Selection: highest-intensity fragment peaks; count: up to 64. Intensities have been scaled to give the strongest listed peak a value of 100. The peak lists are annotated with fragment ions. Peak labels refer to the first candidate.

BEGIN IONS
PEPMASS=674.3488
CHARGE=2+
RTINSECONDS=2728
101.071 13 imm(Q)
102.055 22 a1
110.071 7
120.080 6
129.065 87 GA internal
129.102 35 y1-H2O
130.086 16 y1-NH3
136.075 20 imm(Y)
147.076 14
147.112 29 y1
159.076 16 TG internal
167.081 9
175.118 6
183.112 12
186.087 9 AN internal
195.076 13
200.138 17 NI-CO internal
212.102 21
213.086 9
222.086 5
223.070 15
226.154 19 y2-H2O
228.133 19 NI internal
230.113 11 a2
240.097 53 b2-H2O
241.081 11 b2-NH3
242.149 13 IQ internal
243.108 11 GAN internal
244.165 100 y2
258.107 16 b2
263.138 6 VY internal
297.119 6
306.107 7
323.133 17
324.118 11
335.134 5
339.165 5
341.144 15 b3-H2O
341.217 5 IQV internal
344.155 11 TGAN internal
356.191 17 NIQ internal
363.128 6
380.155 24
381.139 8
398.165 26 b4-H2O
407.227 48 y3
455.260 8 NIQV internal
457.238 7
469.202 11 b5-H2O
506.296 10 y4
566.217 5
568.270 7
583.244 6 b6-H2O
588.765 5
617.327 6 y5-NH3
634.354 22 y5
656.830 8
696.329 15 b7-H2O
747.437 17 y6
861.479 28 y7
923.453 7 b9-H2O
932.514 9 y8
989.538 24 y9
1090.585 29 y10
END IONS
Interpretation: EQTGANIQVYPK (confident, 99%)
Modifications: none; Molecular formula: C59H94N16O20; Calculated mass: 1346.6830 Da; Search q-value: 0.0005; Protein match: KH domain containing protein (Bma-nova-1, A0A4E9FP06); Position in protein: 175-186; Protein's organism: Brugia malayi

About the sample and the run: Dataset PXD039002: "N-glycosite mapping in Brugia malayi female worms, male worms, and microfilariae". This sample is of Brugia malayi origin. The sample: material: microfilariae; time: microfilariae; treatment: PNGase F deglycosylation in 18O water; extract: total tryptic peptides (no enrichment). Proteins were proteolysed with trypsin. Acquisition details: instrument Q Exactive, fragmentation HCD.